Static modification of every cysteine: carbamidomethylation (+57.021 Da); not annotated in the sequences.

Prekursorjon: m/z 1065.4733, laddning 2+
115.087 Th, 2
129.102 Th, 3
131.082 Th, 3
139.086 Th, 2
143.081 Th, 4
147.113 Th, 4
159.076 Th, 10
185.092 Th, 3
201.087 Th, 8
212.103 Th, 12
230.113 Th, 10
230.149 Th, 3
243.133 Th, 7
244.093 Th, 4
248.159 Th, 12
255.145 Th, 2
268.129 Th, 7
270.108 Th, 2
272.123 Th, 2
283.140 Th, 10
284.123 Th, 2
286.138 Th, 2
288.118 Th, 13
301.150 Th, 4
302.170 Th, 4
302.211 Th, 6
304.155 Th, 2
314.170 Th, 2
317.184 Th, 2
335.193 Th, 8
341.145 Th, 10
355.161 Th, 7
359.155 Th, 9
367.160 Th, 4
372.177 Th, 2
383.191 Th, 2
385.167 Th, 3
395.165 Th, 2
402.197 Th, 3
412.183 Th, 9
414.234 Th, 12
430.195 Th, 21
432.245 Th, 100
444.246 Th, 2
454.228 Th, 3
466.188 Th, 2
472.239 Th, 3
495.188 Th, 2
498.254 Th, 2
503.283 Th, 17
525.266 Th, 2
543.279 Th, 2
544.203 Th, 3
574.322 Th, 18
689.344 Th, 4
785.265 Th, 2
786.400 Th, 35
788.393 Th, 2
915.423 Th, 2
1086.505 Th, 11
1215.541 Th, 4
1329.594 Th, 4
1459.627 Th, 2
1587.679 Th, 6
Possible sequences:
* AASAEIEENEGNEPDAAPSTK - 99%
PTMs: none | Molecular formula: C86H136N24O39 | Intensity explained: 88% | Neutral mass: 2128.932 Da | Stretches of unproven order: G11-E13
Labelled peaks: y1+ = 147.113; y2+ = 248.159; y3+ = 335.193; y4+ = 432.245; y5+ = 503.283; y6+ = 574.322; y7+ = 689.344; y8+ = 786.400; y11+ = 1086.505; y12+ = 1215.541; y13+ = 1329.594; y15+ = 1587.679; b2+ = 143.081; b3+ = 230.113; b4+ = 301.150; b5+ = 430.195; b6+ = 543.279; y1-H2O+ = 129.102; y2-H2O+ = 230.149; y3-H2O+ = 317.184; y4-H2O+ = 414.234; b3-H2O+ = 212.103; b4-H2O+ = 283.140; b5-H2O+ = 412.183; b6-H2O+ = 525.266; a2+ = 115.087; a5+ = 402.197; internal AS-CO = 131.082; internal AS = 159.076; internal PS = 185.092; internal AE = 201.087; internal EI = 243.133; internal EN = 244.093; internal PST-H2O = 268.129; internal SAE-H2O = 270.108; internal PDA = 284.123; internal PST = 286.138; internal SAE = 288.118; internal AEI = 314.170; internal NEP = 341.145; internal PDAA = 355.161; internal ASAE = 359.155; internal EIE = 372.177

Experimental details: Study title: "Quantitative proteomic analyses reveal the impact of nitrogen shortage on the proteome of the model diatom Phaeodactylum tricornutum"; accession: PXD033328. The sample originates from Phaeodactylum tricornutum. Protease: trypsin. Spectra from Q Exactive HF, fragmentation method HCD.